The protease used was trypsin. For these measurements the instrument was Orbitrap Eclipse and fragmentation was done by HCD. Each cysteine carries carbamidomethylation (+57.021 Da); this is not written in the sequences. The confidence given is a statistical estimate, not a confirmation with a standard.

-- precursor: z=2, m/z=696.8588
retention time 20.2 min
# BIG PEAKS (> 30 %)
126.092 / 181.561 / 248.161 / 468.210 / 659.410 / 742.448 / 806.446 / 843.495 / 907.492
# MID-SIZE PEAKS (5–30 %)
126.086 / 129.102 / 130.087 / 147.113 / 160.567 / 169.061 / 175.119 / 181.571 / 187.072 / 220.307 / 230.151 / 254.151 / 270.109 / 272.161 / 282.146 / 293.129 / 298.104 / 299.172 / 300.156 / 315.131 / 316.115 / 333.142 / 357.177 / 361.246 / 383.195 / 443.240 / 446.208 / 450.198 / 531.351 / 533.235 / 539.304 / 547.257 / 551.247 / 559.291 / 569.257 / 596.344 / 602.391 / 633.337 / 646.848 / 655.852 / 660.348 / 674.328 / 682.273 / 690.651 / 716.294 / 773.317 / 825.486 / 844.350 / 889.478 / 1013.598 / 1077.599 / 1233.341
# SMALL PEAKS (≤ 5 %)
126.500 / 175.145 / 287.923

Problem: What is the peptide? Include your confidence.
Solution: EGEK(+42.01)TM(+15.99)GAK(+42.01)ITK
Conf.: probable, 90%
Alternatives: -

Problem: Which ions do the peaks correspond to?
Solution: 126.092 (imm(K(ac)-NH3)); 129.102 (y1-H2O); 130.087 (y1-NH3); 147.113 (y1); 169.061 (b2-H2O); 187.072 (b2); 230.151 (y2-H2O); 248.161 (y2); 254.151 (int K(+42.01)T-H2O); 272.161 (int K(+42.01)T); 282.146 (int EK(+42.01)-H2O); 298.104 (b3-H2O); 299.172 (int GAK(+42.01)); 300.156 (int EK(+42.01)); 316.115 (b3); 357.177 (int GEK(+42.01)); 361.246 (y3); 446.208 (int M(+15.99)GAK(+42.01)); 468.210 (b4-H2O); 531.351 (y4); 539.304 (y9++); 569.257 (b5-H2O); 602.391 (y5); 659.410 (y6); 716.294 (b6-H2O); 742.448 (y7-CH4SO); 773.317 (b7-H2O); 806.446 (y7); 843.495 (y8-CH4SO); 844.350 (b8-H2O); 889.478 (y8-H2O); 907.492 (y8); 1013.598 (y9-CH4SO); 1077.599 (y9)

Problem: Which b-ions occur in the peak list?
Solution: b2 and b3.